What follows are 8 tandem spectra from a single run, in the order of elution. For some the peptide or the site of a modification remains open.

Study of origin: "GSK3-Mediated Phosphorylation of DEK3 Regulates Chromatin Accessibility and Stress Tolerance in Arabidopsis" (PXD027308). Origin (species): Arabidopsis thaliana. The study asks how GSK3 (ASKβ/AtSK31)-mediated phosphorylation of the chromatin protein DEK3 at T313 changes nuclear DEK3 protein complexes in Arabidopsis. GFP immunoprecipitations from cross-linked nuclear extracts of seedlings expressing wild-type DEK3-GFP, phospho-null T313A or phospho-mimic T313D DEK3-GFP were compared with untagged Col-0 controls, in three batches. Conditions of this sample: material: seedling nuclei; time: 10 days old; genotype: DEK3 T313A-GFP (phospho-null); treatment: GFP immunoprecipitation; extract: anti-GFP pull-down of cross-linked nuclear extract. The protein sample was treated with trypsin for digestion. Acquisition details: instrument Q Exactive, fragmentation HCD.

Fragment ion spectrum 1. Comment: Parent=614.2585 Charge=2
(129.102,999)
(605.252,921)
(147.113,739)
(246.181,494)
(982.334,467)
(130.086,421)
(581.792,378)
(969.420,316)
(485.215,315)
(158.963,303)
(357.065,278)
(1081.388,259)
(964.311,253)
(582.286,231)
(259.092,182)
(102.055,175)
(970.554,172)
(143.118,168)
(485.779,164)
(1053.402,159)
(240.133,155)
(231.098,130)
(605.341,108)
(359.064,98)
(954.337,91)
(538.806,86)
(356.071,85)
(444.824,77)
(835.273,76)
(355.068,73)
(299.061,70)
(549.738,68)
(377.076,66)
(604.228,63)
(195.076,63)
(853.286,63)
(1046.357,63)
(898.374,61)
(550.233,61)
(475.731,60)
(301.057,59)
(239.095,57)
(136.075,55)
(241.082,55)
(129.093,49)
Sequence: EEAGGSGGGEEVK with a sodium ion in place of a proton (+21.982 Da) (unlocalised)
Posterior probability: 0.90
Assignments:
(129.102,999) y1-H2O
(605.252,921) precursor-H2O++
(147.113,739) y1
(246.181,494) y2
(982.334,467) b11
(130.086,421) y1-NH3
(581.792,378) ?
(969.420,316) y11
(485.215,315) y11++
(158.963,303) ?
(357.065,278) ?
(1081.388,259) b12
(964.311,253) b11-H2O
(582.286,231) ?
(259.092,182) b2
(102.055,175) a1
(970.554,172) ?
(143.118,168) ?
(485.779,164) ?
(1053.402,159) a12
(240.133,155) ?
(231.098,130) a2
(605.341,108) ?
(359.064,98) ?
(954.337,91) a11
(538.806,86) ?
(356.071,85) ?
(444.824,77) ?
(835.273,76) b10-H2O
(355.068,73) ?
(299.061,70) ?
(549.738,68) y12++
(377.076,66) ?
(604.228,63) ?
(195.076,63) ?
(853.286,63) b10
(1046.357,63) ?
(898.374,61) y10
(550.233,61) ?
(475.731,60) ?
(301.057,59) ?
(239.095,57) ?
(136.075,55) ?
(241.082,55) b2-H2O
(129.093,49) ?

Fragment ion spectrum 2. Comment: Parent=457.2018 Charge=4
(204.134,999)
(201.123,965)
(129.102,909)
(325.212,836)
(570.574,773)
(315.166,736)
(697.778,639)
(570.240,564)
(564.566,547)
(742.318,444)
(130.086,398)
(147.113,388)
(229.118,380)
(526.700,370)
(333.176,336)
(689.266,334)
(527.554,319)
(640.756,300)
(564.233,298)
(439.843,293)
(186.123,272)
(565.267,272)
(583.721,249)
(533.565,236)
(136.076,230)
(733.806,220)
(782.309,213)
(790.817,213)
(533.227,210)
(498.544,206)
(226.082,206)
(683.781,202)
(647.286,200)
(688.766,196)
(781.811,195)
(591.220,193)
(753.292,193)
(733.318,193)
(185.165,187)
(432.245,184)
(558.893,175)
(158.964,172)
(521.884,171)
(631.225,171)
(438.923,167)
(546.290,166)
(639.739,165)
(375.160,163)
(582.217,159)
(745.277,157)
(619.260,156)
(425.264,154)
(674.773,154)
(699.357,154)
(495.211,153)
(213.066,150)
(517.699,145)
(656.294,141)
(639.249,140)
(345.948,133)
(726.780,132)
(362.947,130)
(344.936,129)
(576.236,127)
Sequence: VENGDENKQVENVEGK with a calcium ion in place of two protons (+37.947 Da) (unlocalised)
Posterior probability: 0.90
Assignments:
(204.134,999) y2
(201.123,965) a2
(129.102,909) y1-H2O
(325.212,836) ?
(570.574,773) ?
(315.166,736) a3
(697.778,639) b12++
(570.240,564) ?
(564.566,547) ?
(742.318,444) y13++
(130.086,398) y1-NH3
(147.113,388) y1
(229.118,380) b2
(526.700,370) b9++
(333.176,336) y3
(689.266,334) b12-NH3++
(527.554,319) ?
(640.756,300) b11++
(564.233,298) ?
(439.843,293) ?
(186.123,272) y2-H2O
(565.267,272) ?
(583.721,249) ?
(533.565,236) y14+++ 13C
(136.076,230) ?
(733.806,220) y13-NH3++
(782.309,213) ?
(790.817,213) ?
(533.227,210) y14+++
(498.544,206) ?
(226.082,206) ?
(683.781,202) ?
(647.286,200) y11-H2O++
(688.766,196) b12-H2O++
(781.811,195) ?
(591.220,193) ?
(753.292,193) ?
(733.318,193) y13-H2O++
(185.165,187) ?
(432.245,184) y4
(558.893,175) ?
(158.964,172) ?
(521.884,171) ?
(631.225,171) ?
(438.923,167) ?
(546.290,166) y5
(639.739,165) ?
(375.160,163) ?
(582.217,159) ?
(745.277,157) ?
(619.260,156) ?
(425.264,154) ?
(674.773,154) ?
(699.357,154) ?
(495.211,153) y13+++
(213.066,150) ?
(517.699,145) b9-H2O++
(656.294,141) y11++
(639.249,140) ?
(345.948,133) ?
(726.780,132) ?
(362.947,130) ?
(344.936,129) ?
(576.236,127) b10++

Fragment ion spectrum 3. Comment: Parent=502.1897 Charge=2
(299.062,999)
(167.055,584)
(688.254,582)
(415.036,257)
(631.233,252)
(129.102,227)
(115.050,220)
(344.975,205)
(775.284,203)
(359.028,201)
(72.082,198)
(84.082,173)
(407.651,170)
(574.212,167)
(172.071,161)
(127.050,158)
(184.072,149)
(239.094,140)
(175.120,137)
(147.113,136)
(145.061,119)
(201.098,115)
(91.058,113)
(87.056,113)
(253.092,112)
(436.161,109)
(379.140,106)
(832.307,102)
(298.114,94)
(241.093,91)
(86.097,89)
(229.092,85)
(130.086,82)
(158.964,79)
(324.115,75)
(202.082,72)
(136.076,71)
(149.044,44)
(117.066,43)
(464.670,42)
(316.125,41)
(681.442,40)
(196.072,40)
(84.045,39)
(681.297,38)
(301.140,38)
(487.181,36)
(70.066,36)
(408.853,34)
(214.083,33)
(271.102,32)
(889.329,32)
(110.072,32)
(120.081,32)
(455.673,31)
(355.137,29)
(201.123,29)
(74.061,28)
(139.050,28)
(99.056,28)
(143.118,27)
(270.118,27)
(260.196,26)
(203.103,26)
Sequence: GGGGSGGSYC[+45.9877]R
Posterior probability: 0.90
Assignments:
(299.062,999) ?
(167.055,584) ?
(688.254,582) y6
(415.036,257) ?
(631.233,252) y5
(129.102,227) ?
(115.050,220) b2
(344.975,205) ?
(775.284,203) y7
(359.028,201) ?
(72.082,198) ?
(84.082,173) ?
(407.651,170) y8-H2O++
(574.212,167) y4
(172.071,161) b3
(127.050,158) ?
(184.072,149) int(GGS-H2O)
(239.094,140) ?
(175.120,137) y1
(147.113,136) ?
(145.061,119) ?
(201.098,115) a4
(91.058,113) ?
(87.056,113) a2
(253.092,112) ?
(436.161,109) y9-H2O++
(379.140,106) y7-H2O++
(832.307,102) y8
(298.114,94) b5-H2O
(241.093,91) ?
(86.097,89) ?
(229.092,85) b4
(130.086,82) ?
(158.964,79) ?
(324.115,75) y2
(202.082,72) int(GGS)
(136.076,71) imm(Y)
(149.044,44) ?
(117.066,43) ?
(464.670,42) y10-H2O++
(316.125,41) b5
(681.442,40) ?
(196.072,40) ?
(84.045,39) ?
(681.297,38) ?
(301.140,38) ?
(487.181,36) y3
(70.066,36) ?
(408.853,34) ?
(214.083,33) ?
(271.102,32) ?
(889.329,32) y9
(110.072,32) ?
(120.081,32) ?
(455.673,31) ?
(355.137,29) b6-H2O
(201.123,29) ?
(74.061,28) ?
(139.050,28) ?
(99.056,28) ?
(143.118,27) ?
(270.118,27) ?
(260.196,26) ?
(203.103,26) ?

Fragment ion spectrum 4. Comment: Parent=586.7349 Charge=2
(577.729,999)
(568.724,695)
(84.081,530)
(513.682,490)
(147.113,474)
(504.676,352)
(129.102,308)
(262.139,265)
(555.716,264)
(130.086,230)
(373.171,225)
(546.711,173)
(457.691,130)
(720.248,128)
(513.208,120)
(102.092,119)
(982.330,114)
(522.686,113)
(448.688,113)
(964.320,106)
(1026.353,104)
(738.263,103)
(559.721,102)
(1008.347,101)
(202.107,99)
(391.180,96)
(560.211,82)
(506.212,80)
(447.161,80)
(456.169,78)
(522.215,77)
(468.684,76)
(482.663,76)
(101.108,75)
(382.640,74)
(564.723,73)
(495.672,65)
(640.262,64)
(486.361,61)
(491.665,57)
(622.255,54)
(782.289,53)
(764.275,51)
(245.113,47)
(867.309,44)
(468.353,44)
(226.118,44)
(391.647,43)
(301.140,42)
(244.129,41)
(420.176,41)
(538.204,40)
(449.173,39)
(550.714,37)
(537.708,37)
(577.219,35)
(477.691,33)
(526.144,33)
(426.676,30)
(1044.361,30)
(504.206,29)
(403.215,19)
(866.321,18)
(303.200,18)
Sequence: not identified

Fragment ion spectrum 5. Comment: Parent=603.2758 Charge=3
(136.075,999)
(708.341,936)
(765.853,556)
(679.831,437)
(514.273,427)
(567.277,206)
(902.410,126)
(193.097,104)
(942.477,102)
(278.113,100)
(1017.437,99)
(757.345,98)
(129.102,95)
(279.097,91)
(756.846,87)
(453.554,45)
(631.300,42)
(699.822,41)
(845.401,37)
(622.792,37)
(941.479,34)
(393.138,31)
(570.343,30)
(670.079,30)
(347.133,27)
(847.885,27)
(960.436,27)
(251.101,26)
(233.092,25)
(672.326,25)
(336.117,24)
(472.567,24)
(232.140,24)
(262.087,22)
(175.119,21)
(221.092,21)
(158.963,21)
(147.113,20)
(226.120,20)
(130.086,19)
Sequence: GGYDGPQGR[Methyl]GGYDGPQGR
Posterior probability: 0.60
Also possible: GGYDGPQGRGGYD[Methyl]GPQGR, 0.25
The fragments leave the site open.
Assignments for the leading candidate:
(136.075,999) imm(Y)
(708.341,936) y14++
(765.853,556) y15++
(679.831,437) y13++
(514.273,427) y5
(567.277,206) y11++
(902.410,126) b9
(193.097,104) int(GY-CO)
(942.477,102) ?
(278.113,100) b3
(1017.437,99) ?
(757.345,98) y15-NH3++
(129.102,95) ?
(279.097,91) int(YD)
(756.846,87) y15-H2O++
(453.554,45) ?
(631.300,42) y12++
(699.822,41) y14-NH3++
(845.401,37) ?
(622.792,37) y12-NH3++
(941.479,34) ?
(393.138,31) b4
(570.343,30) ?
(670.079,30) ?
(347.133,27) ?
(847.885,27) ?
(960.436,27) ?
(251.101,26) int(YD-CO)
(233.092,25) ?
(672.326,25) ?
(336.117,24) int(GYD)
(472.567,24) ?
(232.140,24) y2
(262.087,22) ?
(175.119,21) y1
(221.092,21) int(GY)
(158.963,21) ?
(147.113,20) ?
(226.120,20) int(PQ)
(130.086,19) ?

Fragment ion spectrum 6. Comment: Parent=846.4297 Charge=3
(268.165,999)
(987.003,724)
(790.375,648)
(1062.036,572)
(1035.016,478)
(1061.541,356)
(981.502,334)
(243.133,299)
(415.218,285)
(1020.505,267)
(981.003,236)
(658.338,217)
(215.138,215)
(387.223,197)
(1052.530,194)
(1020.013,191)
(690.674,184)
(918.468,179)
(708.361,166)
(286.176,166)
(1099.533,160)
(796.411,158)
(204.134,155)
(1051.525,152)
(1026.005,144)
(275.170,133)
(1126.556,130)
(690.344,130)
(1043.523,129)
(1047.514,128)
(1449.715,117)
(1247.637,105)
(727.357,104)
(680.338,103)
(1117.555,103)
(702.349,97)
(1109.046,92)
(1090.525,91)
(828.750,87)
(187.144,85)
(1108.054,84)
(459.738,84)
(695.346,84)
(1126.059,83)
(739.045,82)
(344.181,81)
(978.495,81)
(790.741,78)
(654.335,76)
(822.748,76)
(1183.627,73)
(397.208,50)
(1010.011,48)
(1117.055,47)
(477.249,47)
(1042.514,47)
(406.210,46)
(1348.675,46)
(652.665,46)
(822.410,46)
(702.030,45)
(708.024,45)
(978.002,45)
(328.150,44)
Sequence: ATIEPTANK[Hex]TTSLEKPSEAMAGK
Posterior probability: 0.80
Assignments:
(268.165,999) b3-H2O
(987.003,724) ?
(790.375,648) y8
(1062.036,572) y19++
(1035.016,478) ?
(1061.541,356) ?
(981.502,334) ?
(243.133,299) ?
(415.218,285) b4
(1020.505,267) ?
(981.003,236) ?
(658.338,217) ?
(215.138,215) ?
(387.223,197) a4
(1052.530,194) ?
(1020.013,191) ?
(690.674,184) ?
(918.468,179) y9
(708.361,166) ?
(286.176,166) b3
(1099.533,160) ?
(796.411,158) ?
(204.134,155) y2
(1051.525,152) ?
(1026.005,144) ?
(275.170,133) y3
(1126.556,130) y20++
(690.344,130) ?
(1043.523,129) ?
(1047.514,128) y10
(1449.715,117) y14
(1247.637,105) y12
(727.357,104) ?
(680.338,103) b12-H2O++
(1117.555,103) y20-H2O++
(702.349,97) ?
(1109.046,92) ?
(1090.525,91) ?
(828.750,87) ?
(187.144,85) ?
(1108.054,84) ?
(459.738,84) y9++
(695.346,84) ?
(1126.059,83) ?
(739.045,82) ?
(344.181,81) int(TIE)
(978.495,81) ?
(790.741,78) ?
(654.335,76) ?
(822.748,76) y22+++
(1183.627,73) ?
(397.208,50) b4-H2O
(1010.011,48) ?
(1117.055,47) ?
(477.249,47) y5
(1042.514,47) ?
(406.210,46) y4
(1348.675,46) y13
(652.665,46) ?
(822.410,46) ?
(702.030,45) ?
(708.024,45) ?
(978.002,45) ?
(328.150,44) int(EPT)

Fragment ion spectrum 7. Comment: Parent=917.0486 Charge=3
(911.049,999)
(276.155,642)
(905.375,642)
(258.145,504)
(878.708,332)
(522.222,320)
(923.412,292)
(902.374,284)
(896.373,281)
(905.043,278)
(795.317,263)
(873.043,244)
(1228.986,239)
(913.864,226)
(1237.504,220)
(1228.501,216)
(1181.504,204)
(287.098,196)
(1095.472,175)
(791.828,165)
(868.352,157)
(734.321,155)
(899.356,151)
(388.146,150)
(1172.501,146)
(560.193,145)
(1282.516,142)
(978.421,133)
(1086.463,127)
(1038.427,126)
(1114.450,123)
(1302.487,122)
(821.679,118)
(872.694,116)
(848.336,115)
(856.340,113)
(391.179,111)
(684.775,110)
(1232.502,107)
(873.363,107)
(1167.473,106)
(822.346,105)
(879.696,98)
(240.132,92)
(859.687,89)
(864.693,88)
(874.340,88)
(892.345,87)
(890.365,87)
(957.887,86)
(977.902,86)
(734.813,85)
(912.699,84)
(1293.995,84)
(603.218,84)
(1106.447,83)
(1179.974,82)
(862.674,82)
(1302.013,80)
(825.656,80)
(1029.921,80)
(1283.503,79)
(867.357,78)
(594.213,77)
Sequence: DGNTGDIKEEGTLVDEDKGTDMDEK and a calcium ion in place of two protons (+37.947 Da), position not fixed by the fragments
Posterior probability: 0.90
Assignments:
(911.049,999) precursor-H2O+++
(276.155,642) y2
(905.375,642) ?
(258.145,504) y2-H2O
(878.708,332) y24+++
(522.222,320) y4
(923.412,292) y8
(902.374,284) ?
(896.373,281) ?
(905.043,278) ?
(795.317,263) y7
(873.043,244) ?
(1228.986,239) b23-NH3++
(913.864,226) b17++
(1237.504,220) b23++
(1228.501,216) b23-H2O++
(1181.504,204) y21++
(287.098,196) b3
(1095.472,175) y19++
(791.828,165) b15++
(868.352,157) ?
(734.321,155) b14++
(899.356,151) ?
(388.146,150) b4
(1172.501,146) y21-H2O++
(560.193,145) b6
(1282.516,142) y11
(978.421,133) ?
(1086.463,127) y19-H2O++
(1038.427,126) y9
(1114.450,123) b21++
(1302.487,122) ?
(821.679,118) y22+++
(872.694,116) ?
(848.336,115) ?
(856.340,113) b16++
(391.179,111) y3
(684.775,110) b13++
(1232.502,107) ?
(873.363,107) ?
(1167.473,106) y10
(822.346,105) ?
(879.696,98) ?
(240.132,92) ?
(859.687,89) ?
(864.693,88) ?
(874.340,88) ?
(892.345,87) ?
(890.365,87) ?
(957.887,86) ?
(977.902,86) b18++
(734.813,85) ?
(912.699,84) ?
(1293.995,84) ?
(603.218,84) ?
(1106.447,83) ?
(1179.974,82) b22++
(862.674,82) ?
(1302.013,80) b24++
(825.656,80) ?
(1029.921,80) y18-H2O++
(1283.503,79) ?
(867.357,78) ?
(594.213,77) ?

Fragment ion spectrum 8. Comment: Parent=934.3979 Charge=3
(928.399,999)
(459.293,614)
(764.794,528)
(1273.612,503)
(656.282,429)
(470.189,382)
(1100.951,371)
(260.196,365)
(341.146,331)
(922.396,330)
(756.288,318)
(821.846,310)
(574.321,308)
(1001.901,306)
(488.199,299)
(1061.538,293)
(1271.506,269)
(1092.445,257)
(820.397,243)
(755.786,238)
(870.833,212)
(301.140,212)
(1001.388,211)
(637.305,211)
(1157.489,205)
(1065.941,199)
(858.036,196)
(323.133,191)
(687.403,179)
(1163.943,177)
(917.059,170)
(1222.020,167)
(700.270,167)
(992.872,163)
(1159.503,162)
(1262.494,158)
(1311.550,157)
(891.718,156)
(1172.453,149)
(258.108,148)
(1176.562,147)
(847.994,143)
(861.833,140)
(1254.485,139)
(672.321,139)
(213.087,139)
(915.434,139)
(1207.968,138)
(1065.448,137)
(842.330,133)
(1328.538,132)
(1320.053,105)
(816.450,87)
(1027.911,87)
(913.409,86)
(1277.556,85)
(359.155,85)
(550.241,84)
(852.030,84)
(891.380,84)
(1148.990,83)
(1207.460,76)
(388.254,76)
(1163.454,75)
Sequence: ETQELAKDEDMAEPDNMEIDAQIK, carrying a calcium ion in place of two protons (+37.947 Da) at an undetermined site
Posterior probability: 0.90
Assignments:
(928.399,999) precursor-H2O+++
(459.293,614) y4
(764.794,528) b13++
(1273.612,503) y11
(656.282,429) ?
(470.189,382) b4-H2O
(1100.951,371) y19++
(260.196,365) y2
(341.146,331) b3-H2O
(922.396,330) ?
(756.288,318) b13-NH3++
(821.846,310) y14++
(574.321,308) y5
(1001.901,306) ?
(488.199,299) b4
(1061.538,293) y9
(1271.506,269) b22++
(1092.445,257) y19-NH3++
(820.397,243) ?
(755.786,238) b13-H2O++
(870.833,212) b15++
(301.140,212) ?
(1001.388,211) y17++
(637.305,211) y11++
(1157.489,205) y20++
(1065.941,199) y18++ 13C
(858.036,196) ?
(323.133,191) ?
(687.403,179) y6
(1163.943,177) ?
(917.059,170) ?
(1222.020,167) y21++
(700.270,167) ?
(992.872,163) y17-NH3++
(1159.503,162) b10
(1262.494,158) b22-H2O++
(1311.550,157) ?
(891.718,156) y23+++ 13C
(1172.453,149) ?
(258.108,148) int(QE)
(1176.562,147) y10
(847.994,143) ?
(861.833,140) b15-H2O++
(1254.485,139) ?
(672.321,139) b6
(213.087,139) b2-H2O
(915.434,139) b8
(1207.968,138) b21++ 13C
(1065.448,137) y18++
(842.330,133) ?
(1328.538,132) ?
(1320.053,105) ?
(816.450,87) y7
(1027.911,87) ?
(913.409,86) ?
(1277.556,85) y22-NH3++
(359.155,85) b3
(550.241,84) ?
(852.030,84) ?
(891.380,84) y23+++
(1148.990,83) y20-NH3++
(1207.460,76) b21++
(388.254,76) y3
(1163.454,75) b20-NH3++